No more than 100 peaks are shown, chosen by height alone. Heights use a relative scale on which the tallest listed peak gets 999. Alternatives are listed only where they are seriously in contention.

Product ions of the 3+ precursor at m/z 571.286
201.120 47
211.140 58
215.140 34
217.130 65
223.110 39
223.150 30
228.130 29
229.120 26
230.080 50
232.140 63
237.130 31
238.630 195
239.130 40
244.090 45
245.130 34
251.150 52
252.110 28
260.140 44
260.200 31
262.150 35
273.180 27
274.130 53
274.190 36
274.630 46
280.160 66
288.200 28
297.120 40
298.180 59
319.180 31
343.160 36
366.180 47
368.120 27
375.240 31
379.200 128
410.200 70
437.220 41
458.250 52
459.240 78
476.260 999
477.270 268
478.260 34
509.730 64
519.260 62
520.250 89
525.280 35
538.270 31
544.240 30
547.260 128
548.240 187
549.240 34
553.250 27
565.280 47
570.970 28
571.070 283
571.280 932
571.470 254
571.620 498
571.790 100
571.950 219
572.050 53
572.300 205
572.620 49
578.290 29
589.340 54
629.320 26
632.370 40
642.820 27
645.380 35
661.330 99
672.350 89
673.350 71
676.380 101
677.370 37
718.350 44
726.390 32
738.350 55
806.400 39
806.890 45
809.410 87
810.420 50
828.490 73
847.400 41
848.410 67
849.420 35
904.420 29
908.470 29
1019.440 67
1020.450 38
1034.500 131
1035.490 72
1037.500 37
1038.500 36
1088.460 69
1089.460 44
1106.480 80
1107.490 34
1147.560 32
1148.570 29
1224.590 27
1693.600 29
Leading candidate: QADLHIGEGDSIPFGR (prob. 99%)
Formula: C74H114N22O25; Calculated mass: 1710.8325 Da; Bonds covered: 9 of 15; Species: Rattus norvegicus; Peptide ends: one end was not made by the enzyme; Residues whose order the peaks leave open: Q1-L4, G7-E8, G9-D10, G15-R16
Peak labels: 232.140 y2, 238.630 y4²⁺, 239.130 y4²⁺ isotope, 244.090 internal GEG, 245.130 internal PF, 251.150 internal LH, 274.130 b5-H2O²⁺, 297.120 b3-H2O, 379.200 y3, 410.200 b4-H2O, 458.250 y4-H2O, 459.240 y4-NH3, 476.260 y4, 509.730 b10-H2O²⁺, 547.260 b5-H2O, 548.240 b5-NH3, 549.240 b5-NH3 isotope, 553.250 b11-H2O²⁺, 565.280 b5, 571.280 p³⁺, 571.620 p³⁺ isotope, 571.950 p³⁺ 2nd isotope, 589.340 y5, 642.820 y12²⁺, 661.330 b6-NH3, 676.380 y6, 718.350 b7-NH3, 847.400 b8-NH3, 848.410 y8, 849.420 y8 isotope, 904.420 b9-NH3, 1019.440 b10-NH3, 1020.450 b10-NH3 isotope, 1034.500 y10, 1106.480 b11-NH3, 1107.490 b11-NH3 isotope, 1147.560 y11, 1148.570 y11 isotope

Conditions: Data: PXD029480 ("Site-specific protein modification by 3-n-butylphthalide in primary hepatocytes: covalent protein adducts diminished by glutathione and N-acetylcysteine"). Species sampled: Rattus norvegicus. The digesting enzyme was trypsin. The mass spectrometer used for acquisition was Q Exactive HF-X.